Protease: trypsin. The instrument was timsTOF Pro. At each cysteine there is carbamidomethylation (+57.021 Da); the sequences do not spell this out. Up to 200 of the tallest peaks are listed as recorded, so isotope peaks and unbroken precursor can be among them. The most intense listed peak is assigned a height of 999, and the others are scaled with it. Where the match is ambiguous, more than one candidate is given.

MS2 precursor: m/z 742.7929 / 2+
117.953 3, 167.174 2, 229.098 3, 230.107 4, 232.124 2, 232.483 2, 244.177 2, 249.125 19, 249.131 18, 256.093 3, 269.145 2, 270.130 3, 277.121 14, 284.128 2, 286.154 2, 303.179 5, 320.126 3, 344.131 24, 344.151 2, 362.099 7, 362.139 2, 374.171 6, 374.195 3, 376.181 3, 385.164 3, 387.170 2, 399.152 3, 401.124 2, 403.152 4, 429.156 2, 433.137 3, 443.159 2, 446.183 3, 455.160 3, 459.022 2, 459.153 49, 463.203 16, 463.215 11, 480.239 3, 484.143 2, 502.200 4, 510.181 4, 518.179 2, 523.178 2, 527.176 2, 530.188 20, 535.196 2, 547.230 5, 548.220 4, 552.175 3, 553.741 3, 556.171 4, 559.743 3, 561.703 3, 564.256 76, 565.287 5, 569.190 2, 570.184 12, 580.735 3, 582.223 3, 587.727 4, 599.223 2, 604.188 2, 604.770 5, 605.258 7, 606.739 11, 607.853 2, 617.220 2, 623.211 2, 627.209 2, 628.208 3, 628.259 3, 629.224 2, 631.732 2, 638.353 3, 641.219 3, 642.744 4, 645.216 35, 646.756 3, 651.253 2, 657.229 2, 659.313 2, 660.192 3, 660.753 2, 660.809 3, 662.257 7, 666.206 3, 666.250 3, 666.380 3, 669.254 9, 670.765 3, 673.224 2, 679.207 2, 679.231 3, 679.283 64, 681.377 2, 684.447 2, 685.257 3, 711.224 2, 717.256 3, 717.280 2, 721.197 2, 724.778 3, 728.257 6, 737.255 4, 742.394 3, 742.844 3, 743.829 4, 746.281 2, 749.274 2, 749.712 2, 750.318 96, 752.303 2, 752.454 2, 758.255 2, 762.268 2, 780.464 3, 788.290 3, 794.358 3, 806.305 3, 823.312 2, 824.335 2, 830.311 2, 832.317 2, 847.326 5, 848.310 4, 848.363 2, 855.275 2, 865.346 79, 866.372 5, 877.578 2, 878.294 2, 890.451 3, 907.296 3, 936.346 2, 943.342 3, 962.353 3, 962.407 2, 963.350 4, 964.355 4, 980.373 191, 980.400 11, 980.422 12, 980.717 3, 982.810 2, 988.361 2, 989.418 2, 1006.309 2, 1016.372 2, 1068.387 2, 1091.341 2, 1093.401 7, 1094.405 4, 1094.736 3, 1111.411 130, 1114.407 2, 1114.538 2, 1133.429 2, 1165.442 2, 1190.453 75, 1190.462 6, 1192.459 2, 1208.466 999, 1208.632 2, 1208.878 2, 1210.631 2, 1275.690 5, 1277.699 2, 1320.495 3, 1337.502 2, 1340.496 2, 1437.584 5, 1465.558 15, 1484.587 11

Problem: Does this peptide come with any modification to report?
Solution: No, none.

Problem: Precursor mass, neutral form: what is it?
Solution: In daltons, 1483.571, from (m/z − 1.00728) × 2.

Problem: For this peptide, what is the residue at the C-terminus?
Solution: R = arginine.

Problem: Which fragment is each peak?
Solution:
303.179  y2 +QR
463.203  y3 +C
564.256  y4 +T
679.283  y5 +D
750.318  y6 +A
865.346  y7 +D
980.373  y8 +D
1111.411  y9 +M
1208.466  y10 +P
1337.502  y11 +E
669.254  y11^2
277.121  b2 +FE
374.171  b3 +P
806.305  b7
286.154  y2-NH3
446.183  y3-NH3
547.230  y4-NH3
662.257  y5-NH3
847.326  y7-H2O
848.310  y7-NH3
962.353  y8-H2O
963.350  y8-NH3
1093.401  y9-H2O
1190.453  y10-H2O
1320.495  y11-NH3
717.256  b6-H2O
788.290  b7-H2O
249.125  a2
229.098  internal PM
362.099  internal MDD
433.137  internal MDDA
459.153  internal PMDD
530.188  internal PMDDA
645.216  internal PMDDAD
964.355  y8-NH3+i
1094.405  y9-H2O+i

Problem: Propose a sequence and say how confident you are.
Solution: FEPMDDADTCQR 99%